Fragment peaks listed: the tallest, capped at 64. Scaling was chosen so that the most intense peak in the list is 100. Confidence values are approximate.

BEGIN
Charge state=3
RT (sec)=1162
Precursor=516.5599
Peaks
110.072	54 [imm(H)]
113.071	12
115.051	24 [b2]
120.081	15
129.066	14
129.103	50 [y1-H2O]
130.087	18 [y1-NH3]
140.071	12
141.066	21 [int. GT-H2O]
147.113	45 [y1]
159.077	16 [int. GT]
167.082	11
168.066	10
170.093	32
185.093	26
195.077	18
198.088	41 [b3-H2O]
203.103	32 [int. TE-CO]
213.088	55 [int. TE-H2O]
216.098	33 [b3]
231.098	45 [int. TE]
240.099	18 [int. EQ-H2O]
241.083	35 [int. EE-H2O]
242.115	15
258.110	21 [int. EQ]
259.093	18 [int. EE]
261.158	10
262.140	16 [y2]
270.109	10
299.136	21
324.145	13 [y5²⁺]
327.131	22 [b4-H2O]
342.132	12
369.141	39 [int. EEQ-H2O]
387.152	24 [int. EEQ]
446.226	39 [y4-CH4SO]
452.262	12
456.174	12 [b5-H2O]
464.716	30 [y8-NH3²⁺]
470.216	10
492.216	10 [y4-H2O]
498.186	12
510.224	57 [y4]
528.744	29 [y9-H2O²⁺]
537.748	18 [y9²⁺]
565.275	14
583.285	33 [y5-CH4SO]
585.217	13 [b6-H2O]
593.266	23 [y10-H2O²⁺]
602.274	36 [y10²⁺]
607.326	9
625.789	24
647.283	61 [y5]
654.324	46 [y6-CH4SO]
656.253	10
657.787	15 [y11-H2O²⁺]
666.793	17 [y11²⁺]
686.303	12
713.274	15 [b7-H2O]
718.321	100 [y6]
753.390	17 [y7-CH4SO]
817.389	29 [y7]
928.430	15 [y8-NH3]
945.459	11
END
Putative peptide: GGTEEEQVAHTM[+15.9949]DK
ID confidence: very strong, 99%
Runners-up: none
Modifications: oxidation on M12
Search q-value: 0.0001
Measured neutral mass: 1546.658 Da
Residues the ladder does not order: E6-Q7, T11-M12

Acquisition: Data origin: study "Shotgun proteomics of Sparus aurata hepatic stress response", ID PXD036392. The specimen is from Sparus aurata. Conditions of this sample: material: liver; trial: net handling; time: 45 days. Protein cleavage by trypsin. What were the spectra measured on? Q Exactive.